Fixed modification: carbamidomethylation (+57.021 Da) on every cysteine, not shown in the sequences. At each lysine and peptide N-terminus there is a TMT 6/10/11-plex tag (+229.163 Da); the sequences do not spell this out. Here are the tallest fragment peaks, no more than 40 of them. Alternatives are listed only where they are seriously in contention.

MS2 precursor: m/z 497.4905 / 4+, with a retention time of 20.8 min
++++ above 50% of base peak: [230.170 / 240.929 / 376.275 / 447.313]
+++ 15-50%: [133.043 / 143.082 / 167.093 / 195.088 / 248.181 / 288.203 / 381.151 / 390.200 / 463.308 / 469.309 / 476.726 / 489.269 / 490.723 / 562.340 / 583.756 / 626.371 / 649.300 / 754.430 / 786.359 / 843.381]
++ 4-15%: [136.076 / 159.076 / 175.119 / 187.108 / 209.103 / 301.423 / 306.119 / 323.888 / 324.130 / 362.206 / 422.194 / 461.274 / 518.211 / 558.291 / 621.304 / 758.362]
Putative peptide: CVCHGHADVCDAK - 99%
PTMs: only the fixed ones
Monoisotopic mass: 1985.9276 Da
Precursor mass error: +2.7 ppm
Matched intensity: 67%
Cleavages seen: 10 of 12
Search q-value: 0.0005
Protein: Laminin subunit alpha-5 (Lama5, Q61001)
Protein positions: 305-317
Species: Mus musculus
Neutral mass: 1985.933 Da
Marked peaks: Imm-C(cam) = 133.043 | internal-HG-CO = 167.093 | internal-HG = 195.088 | internal-HA = 209.103 | intact tag = 230.170 | internal-HAD = 324.130 | a(1) = 362.206 | y(1) = 376.275 | internal-GHAD = 381.151 | b(1) = 390.200 | b(5)++ = 422.194 | y(2) = 447.313 | a(2) = 461.274 | b(2) = 489.269 | b(6)++ = 490.723 | y(3) = 562.340 | b(8)++ = 583.756 | a(3) = 621.304 | b(3) = 649.300 | a(4) = 758.362 | b(4) = 786.359 | b(5) = 843.381

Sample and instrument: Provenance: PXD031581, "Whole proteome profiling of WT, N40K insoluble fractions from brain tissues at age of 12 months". This sample is of Mus musculus origin. Recorded for this sample: run type: fraction series; material: hippocampus; time: 12 months of age; extract: RIPA-insoluble fraction (8 M urea, 2% SDS); tmt mix: wild type and N40K transgenic; fraction: 32. The peptides result from digestion with trypsin. Spectra from Q Exactive HF, fragmentation method HCD.